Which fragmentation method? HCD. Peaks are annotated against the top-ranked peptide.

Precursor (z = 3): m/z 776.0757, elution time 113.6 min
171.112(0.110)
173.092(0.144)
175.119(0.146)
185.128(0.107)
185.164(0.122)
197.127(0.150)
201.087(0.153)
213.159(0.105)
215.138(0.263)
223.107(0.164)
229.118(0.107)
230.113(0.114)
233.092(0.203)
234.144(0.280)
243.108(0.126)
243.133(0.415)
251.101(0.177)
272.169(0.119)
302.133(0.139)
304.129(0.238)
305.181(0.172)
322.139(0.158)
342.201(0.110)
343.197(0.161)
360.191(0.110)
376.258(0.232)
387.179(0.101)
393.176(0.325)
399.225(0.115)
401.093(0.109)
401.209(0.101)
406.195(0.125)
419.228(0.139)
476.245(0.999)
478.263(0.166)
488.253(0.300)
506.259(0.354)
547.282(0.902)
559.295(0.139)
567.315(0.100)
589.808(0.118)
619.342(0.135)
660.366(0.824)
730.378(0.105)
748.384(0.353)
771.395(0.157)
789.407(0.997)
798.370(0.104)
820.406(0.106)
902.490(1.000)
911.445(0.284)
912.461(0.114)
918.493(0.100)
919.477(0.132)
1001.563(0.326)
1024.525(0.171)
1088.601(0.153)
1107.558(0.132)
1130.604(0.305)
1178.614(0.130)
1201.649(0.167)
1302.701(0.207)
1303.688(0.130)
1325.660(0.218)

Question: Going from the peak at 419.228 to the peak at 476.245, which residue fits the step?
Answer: Between the peaks lies a gap of 57.017, matching glycine (G), for which the residue mass is 57.021.

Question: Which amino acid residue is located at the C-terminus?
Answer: Lysine, K.

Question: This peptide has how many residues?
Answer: It contains 22 residues.

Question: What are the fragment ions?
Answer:
  173.092 internal TA
  185.128 internal AI
  185.164 internal VL-CO
  197.127 internal LT-H2O
  201.087 internal AE
  213.159 internal VL
  215.138 internal LT
  223.107 a(2)
  229.118 internal EV
  230.113 y(5)-NH3++
  233.092 b(2)-H2O
  234.144 y(2)
  243.108 internal AGN
  243.133 internal LE
  251.101 b(2)
  302.133 internal TAE
  304.129 b(3)-H2O
  305.181 y(3)
  322.139 b(3)
  342.201 internal EVL
  343.197 internal SAAI
  393.176 b(4)
  401.209 y(4)-H2O
  406.195 internal LEY
  419.228 y(4)
  476.245 y(5)
  478.263 a(5)
  488.253 b(5)-H2O
  506.259 b(5)
  547.282 y(6)
  619.342 b(6)
  660.366 y(7)
  730.378 b(7)-H2O
  748.384 b(7)
  771.395 y(8)-H2O
  789.407 y(8)
  902.490 y(9)
  911.445 b(8)
  1001.563 y(10)
  1024.525 b(9)
  1107.558 b(10)-H2O
  1130.604 y(11)
  1178.614 b(11)-H2O
  1201.649 y(12)
  1325.660 b(12)

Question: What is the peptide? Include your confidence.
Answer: YSAAILEYLTAEVLELAGNASK
Match probability: 99%

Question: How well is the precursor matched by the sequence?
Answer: The deviation from the calculated m/z of 776.0774 is -2.2 ppm.